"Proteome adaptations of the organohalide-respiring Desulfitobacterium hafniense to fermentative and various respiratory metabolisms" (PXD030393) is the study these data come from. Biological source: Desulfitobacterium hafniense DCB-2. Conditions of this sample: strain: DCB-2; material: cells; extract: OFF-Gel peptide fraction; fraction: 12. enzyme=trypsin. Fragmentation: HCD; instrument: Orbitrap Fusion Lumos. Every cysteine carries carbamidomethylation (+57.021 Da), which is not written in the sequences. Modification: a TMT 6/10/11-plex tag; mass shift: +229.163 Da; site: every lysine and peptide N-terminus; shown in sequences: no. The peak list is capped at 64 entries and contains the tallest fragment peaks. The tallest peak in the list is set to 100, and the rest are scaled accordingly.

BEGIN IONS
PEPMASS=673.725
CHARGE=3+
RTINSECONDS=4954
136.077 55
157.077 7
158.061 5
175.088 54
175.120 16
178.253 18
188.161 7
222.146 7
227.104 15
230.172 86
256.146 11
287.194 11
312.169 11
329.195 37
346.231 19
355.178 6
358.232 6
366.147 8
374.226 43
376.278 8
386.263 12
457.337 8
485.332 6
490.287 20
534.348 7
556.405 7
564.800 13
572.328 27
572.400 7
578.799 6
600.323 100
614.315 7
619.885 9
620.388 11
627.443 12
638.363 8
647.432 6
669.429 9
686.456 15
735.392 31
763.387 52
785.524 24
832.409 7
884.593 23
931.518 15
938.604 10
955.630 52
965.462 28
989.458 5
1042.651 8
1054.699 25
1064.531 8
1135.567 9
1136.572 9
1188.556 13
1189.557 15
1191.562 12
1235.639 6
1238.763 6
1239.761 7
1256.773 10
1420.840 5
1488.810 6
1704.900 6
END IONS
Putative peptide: GSPEYW(+15.99)VAVVKPGR
Certainty: 90%
Modified residues: oxidation on W6
Chemical formula: C88[13C]8H149N21[15N]2O24
Monoisotopic mass: 2018.1355 Da
Bond coverage: 11 of 13
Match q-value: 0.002
Protein match: Large ribosomal subunit protein uL16 (rplP, B8G1X3)
Observed mass: 2018.153 Da
Order not fixed by the main ion series: P3-E4, P12-G13
Fragment matches:
136.077,imm. Y
175.120,y1
227.104,internal PE
230.172,cleaved tag
287.194,b1
312.169,y3-NH3
329.195,y3
346.231,a2
366.147,internal YW(+15.99)
374.226,b2
457.337,internal VK
556.405,internal VVK
572.328,a4
600.323,b4
627.443,internal AVVK
669.429,y4-NH3
686.456,y4
735.392,a5
763.387,b5
785.524,y5
884.593,y6
938.604,y7-NH3
955.630,y7
965.462,b6
1054.699,y8
1064.531,b7
1135.567,b8
1136.572,b8 13C
1256.773,y9